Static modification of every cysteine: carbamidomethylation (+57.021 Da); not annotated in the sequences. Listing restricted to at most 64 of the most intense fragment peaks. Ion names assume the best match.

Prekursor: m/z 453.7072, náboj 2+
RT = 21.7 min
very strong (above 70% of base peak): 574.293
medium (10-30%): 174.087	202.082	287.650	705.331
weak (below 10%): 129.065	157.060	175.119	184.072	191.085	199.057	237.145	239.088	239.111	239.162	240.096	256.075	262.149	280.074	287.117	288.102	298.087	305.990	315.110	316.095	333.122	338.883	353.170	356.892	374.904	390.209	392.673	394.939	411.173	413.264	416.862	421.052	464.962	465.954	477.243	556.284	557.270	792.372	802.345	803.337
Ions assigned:
ion	m/z
y1 +R	175.119
y2 +S	262.149
y3 +Q	390.209
y4 +S	477.243
y5 +P	574.293
y5^2	287.650
y6 +M	705.331
y6^2	353.170
y7 +S	792.372
b2 +NS	202.082
b3 +M	333.122
y5-18	556.284
y5-17	557.270
b2-18	184.072
b3-18	315.110
b3-17	316.095
a2	174.087
Sequence: NSMPSQSR (99%)
Chemical formula: C34H59N13O14S | Backbone bonds with an ion: 7 of 7 | Protein: Protein Smaug homolog 2 (SAMD4B, Q5PRF9) | Organism: Homo sapiens | Neutral mass: 905.400 Da

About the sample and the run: Organism: Homo sapiens. Fragmentation was carried out by HCD.